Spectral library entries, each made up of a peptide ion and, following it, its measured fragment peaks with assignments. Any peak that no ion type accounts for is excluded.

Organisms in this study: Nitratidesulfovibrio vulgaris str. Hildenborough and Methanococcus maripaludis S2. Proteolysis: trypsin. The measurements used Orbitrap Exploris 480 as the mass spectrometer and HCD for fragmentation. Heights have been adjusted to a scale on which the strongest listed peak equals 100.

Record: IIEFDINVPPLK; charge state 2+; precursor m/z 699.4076
  102.055   6 = immonium E
  120.081   14 = immonium F
  129.102   44 = y1-H2O
  130.086   7 = y1-NH3
  147.113   15 = y1
  169.134   4 = int(VP-CO)
  183.150   4 = int(PL-CO)
  186.124   4 = int(NV-CO)
  197.129   5 = int(VP)
  199.181   71 = a2
  201.124   10 = int(DI-CO)
  211.146   5 = int(PL)
  214.120   5 = int(NV)
  215.140   7 = int(IE-CO)
  227.176   28 = b2
  228.136   3 = int(IN)
  229.119   5 = int(DI)
  243.133   7 = int(IE)
  356.219   11 = b3
  357.251   5 = y3
  374.138   4 = int(EFD-H2O)
  392.147   3 = int(EFD)
  436.293   5 = y4-H2O
  454.303   100 = y4
  553.371   6 = y5
  618.311   3 = b5
  667.422   12 = y6
  895.528   15 = y8
  944.499   5 = b8
  1042.595   30 = y9
  1153.627   5 = y10-H2O
  1154.609   3 = y10-NH3
  1171.637   47 = y10
  1284.716   5 = y11
Chance of being right: 99%

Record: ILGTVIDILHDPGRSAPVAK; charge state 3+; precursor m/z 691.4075
  110.072   9 = immonium H
  129.102   48 = y1-H2O
  130.087   7 = y1-NH3
  147.113   23 = y1
  199.181   57 = a2
  201.123   14 = y2-NH3
  227.176   19 = b2
  240.136   10 = int(GTV-H2O)
  258.146   7 = int(GTV)
  284.199   8 = b3
  367.238   6 = b4-H2O
  371.230   7 = int(LGTV)
  414.271   9 = y4
  441.762   28 = y9++
  466.304   5 = b5-H2O
  567.805   9 = y11++
  616.016   6 = y18+++
  624.350   9 = y12++
  680.893   11 = y13++
  738.406   22 = y14++
  794.945   43 = y15++
  844.479   21 = y16++
  882.519   51 = y9
  895.003   10 = y17++
  914.498   15 = y18-H2O++
  915.012   14 = y18-NH3++
  923.516   100 = y18++
  980.044   24 = y19++
  997.540   10 = y10
  1134.597   15 = y11
  1247.700   7 = y12
Chance of being right: 90%

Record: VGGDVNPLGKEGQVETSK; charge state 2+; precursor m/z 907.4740
  129.103   5 = a2
  130.088   2 = y1-NH3
  147.113   6 = y1
  157.099   2 = b2
  214.120   6 = b3
  216.137   2 = y2-H2O
  230.079   3 = int(GGD)
  234.146   15 = y2
  301.153   6 = a4
  325.190   3 = int(NPL)
  329.147   41 = b4
  335.194   27 = y3
  382.212   5 = int(NPLG)
  396.263   6 = int(PLGK)
  400.221   17 = a5
  410.205   4 = b5-H2O
  428.215   14 = b5
  446.228   5 = y4-H2O
  464.237   19 = y4
  514.263   7 = a6
  524.250   4 = b6-H2O
  525.231   16 = b6-NH3
  542.258   31 = b6
  563.305   10 = y5
  622.291   2 = b7-NH3
  627.842   2 = y12-H2O++
  636.846   25 = y12++
  639.314   4 = b7
  684.868   2 = y13-H2O++
  685.357   6 = y13-NH3++
  691.365   2 = y6
  693.868   27 = y13++
  724.401   3 = a8
  734.389   2 = b8-H2O
  735.373   5 = b8-NH3
  740.375   3 = b15++
  743.403   24 = y14++
  748.387   19 = y7
  752.399   11 = b8
  790.906   2 = b16++
  791.414   3 = b9-H2O
  800.913   4 = y15++
  825.418   2 = b17-H2O++
  829.423   12 = y16++
  849.429   2 = y17-NH3++
  857.937   14 = y17++
  877.430   24 = y8
  898.468   25 = prec-H2O++
  898.963   32 = prec-NH3++
  937.518   4 = b10
  1005.525   13 = y9
  1044.535   3 = y10-H2O
  1048.545   3 = b11-H2O
  1062.547   48 = y10
  1066.557   8 = b11
  1175.633   11 = y11
  1251.634   8 = b13
  1254.679   7 = y12-H2O
  1255.662   4 = y12-NH3
  1272.684   100 = y12
  1350.705   8 = b14
  1368.712   2 = y13-H2O
  1386.729   24 = y13
  1479.753   9 = b15
  1580.806   4 = b16
Chance of being right: 99%

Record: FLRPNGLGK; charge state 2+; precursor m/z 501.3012
  101.108   4 = immonium K
  120.081   37 = immonium F
  129.103   100 = y1-H2O
  130.087   34 = y1-NH3
  143.118   26 = int(GL-CO)
  147.113   56 = y1
  171.114   9 = int(GL)
  186.125   26 = y2-H2O
  187.109   70 = y2-NH3
  204.135   97 = y2
  233.166   24 = a2
  261.162   7 = b2
  317.219   7 = y3
  343.194   9 = b6++
  371.225   5 = y7++
  374.244   9 = y4
  400.235   5 = b3-NH3
  417.263   25 = b3
  419.243   4 = b8-H2O++
  427.765   7 = y8++
  492.300   18 = prec-H2O++
  492.794   27 = prec-NH3++
  585.340   22 = y6
  628.362   12 = b5
  657.385   11 = a6
  685.382   82 = b6
  724.422   14 = y7-NH3
  741.441   22 = y7
  770.472   92 = a7
  781.440   6 = b7-NH3
  798.467   95 = b7
  827.493   19 = a8
  838.468   5 = b8-NH3
  854.533   12 = y8
  855.489   72 = b8
Chance of being right: 99%

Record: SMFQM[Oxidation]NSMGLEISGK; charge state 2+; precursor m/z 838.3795
  101.071   13 = immonium Q
  104.053   7 = immonium M
  120.081   81 = immonium F
  129.103   71 = y1-H2O
  130.087   7 = y1-NH3
  147.113   18 = y1
  186.124   10 = y2-H2O
  191.086   42 = a2
  204.135   31 = y2
  219.081   45 = b2
  276.135   44 = int(FQ)
  291.168   100 = y3
  366.151   16 = b3
  404.252   47 = y4
  423.172   10 = int(FQM[Oxidation])
  494.207   11 = b4
  515.289   8 = y5-H2O
  533.296   44 = y5
  641.239   9 = b5
  646.379   15 = y6
  646.806   33 = y12-H2O++
  655.811   13 = y12++
  703.405   73 = y7
  720.835   8 = y13-NH3++
  729.344   14 = y13++
  834.441   40 = y8
  921.476   45 = y9
  1018.498   10 = y10-NH3
  1035.525   81 = y10
  1118.555   31 = y11-CH4SO
  1182.556   64 = y11
  1246.616   10 = y12-CH4SO
  1293.596   19 = y12-NH3
  1310.614   14 = y12
Chance of being right: 99%